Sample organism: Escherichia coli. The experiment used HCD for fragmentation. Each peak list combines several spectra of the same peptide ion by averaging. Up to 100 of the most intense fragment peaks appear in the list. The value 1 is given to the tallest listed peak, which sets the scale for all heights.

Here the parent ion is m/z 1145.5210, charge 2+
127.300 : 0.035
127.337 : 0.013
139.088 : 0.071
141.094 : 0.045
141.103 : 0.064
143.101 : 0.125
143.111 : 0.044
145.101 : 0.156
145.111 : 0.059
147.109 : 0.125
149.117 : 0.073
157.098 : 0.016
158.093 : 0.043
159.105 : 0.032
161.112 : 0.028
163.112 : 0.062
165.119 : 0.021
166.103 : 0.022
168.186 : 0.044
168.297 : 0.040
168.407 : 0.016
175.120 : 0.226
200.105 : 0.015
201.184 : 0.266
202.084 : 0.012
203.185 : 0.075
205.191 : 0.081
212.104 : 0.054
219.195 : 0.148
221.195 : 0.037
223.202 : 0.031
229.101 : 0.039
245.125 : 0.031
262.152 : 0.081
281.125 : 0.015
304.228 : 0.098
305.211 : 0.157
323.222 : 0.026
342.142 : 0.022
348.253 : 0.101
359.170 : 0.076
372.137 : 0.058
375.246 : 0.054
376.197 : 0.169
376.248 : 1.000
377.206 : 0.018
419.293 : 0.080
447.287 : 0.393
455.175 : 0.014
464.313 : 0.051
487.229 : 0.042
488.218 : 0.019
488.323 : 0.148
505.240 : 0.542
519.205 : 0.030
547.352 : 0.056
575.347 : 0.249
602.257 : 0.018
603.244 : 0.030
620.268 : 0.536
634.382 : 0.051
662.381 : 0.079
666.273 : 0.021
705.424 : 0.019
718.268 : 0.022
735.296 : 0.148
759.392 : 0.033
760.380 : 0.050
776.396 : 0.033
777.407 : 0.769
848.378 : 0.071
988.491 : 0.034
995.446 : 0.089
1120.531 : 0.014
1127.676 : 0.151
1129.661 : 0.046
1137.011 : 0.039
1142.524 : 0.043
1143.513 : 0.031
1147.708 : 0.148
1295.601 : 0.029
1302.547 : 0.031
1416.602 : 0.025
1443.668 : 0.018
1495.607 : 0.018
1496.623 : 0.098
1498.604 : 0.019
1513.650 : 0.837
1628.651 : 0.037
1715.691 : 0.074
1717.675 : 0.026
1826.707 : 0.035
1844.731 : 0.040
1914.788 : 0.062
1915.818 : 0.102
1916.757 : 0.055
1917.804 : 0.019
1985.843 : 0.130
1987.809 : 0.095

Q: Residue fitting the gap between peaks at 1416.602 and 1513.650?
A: Delta = 97.048; match: proline (P) (residue mass 97.053).

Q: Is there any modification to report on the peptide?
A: Yes, report an iTRAQ 8-plex tag on the N-terminus and carbamidomethylation on C8.

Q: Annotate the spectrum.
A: 175.120 y1, 262.152 y2, 376.197 y3, 505.240 y4, 620.268 y5, 735.296 y6, 848.378 y7, 995.446 y8, 1142.524 y9, 1302.547 y10, 1416.602 y11, 1513.650 y12, 1628.651 y13, 1715.691 y14, 376.248 b1, 447.287 b2, 575.347 b3, 662.381 b4, 777.407 b5, 988.491 b7, 1295.601 b9, 158.093 y1-17, 245.125 y2-17, 359.170 y3-17, 487.229 y4-18, 488.218 y4-17, 602.257 y5-18, 603.244 y5-17, 718.268 y6-17, 1495.607 y12-18, 1496.623 y12-17, 1826.707 y15-17, 759.392 b5-18, 760.380 b5-17, 348.253 a1, 419.293 a2, 547.352 a3, 634.382 a4, 1137.011 p-17^2, 200.105 AQ internal, 202.084 NS internal, 212.104 PN internal, 372.137 PNC[Carbamidomethyl] internal, 455.175 C[Carbamidomethyl]FF internal, 519.205 PNC[Carbamidomethyl]F internal, 666.273 PNC[Carbamidomethyl]FF internal, 305.211 tag ion, 377.206 y3+i, 1143.513 y9+i

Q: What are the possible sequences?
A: [iTRAQ8plex]-AAQSDPNC[Carbamidomethyl]FFIDDENSR
Assignment confidence: 0.99

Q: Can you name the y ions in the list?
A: y1, y2, y3, y4, y5, y6, y7, y8, y9, y10, y11, y12, y13 and y14.

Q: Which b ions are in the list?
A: b1, b2, b3, b4, b5, b7 and b9.